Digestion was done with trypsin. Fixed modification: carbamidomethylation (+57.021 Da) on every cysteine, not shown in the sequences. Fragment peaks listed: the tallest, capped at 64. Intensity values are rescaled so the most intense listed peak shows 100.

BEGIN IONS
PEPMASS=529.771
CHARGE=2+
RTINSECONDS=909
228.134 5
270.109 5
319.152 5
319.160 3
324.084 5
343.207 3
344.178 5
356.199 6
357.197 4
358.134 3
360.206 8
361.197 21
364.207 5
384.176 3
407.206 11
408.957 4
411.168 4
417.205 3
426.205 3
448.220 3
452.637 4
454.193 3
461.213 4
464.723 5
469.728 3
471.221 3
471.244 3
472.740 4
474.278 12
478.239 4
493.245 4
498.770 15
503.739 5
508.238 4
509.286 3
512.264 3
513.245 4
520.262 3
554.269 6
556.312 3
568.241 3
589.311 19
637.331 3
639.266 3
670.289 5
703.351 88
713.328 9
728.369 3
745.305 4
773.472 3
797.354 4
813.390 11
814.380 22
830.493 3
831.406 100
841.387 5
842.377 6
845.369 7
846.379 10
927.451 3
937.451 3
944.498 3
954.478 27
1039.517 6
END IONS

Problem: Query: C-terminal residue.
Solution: Arginine, symbol R.

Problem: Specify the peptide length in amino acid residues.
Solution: 8 residues in total.

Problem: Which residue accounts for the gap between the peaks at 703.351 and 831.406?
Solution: The residue mass of glutamine (Q) is 128.059, which matches the gap of 128.055.

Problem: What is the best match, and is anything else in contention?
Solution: {"NLQNDIWR": "very high, 99%"}

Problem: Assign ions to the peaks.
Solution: 228.134 is b2, 344.178 is y2-NH3, 356.199 is b3, 358.134 is int. QND, 361.197 is y2, 407.206 is y6-H2O++, 471.221 is int. LQND, 474.278 is y3, 568.241 is b5-NH3, 589.311 is y4, 703.351 is y5, 813.390 is y6-H2O, 814.380 is y6-NH3, 831.406 is y6, 927.451 is y7-NH3, 944.498 is y7

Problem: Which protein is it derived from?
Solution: A-factor-processing enzyme (STE23, Q06010), residues 203 to 210.

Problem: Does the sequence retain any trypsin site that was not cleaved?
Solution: Missed cleavages: none.

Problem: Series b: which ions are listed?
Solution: b2 and b3.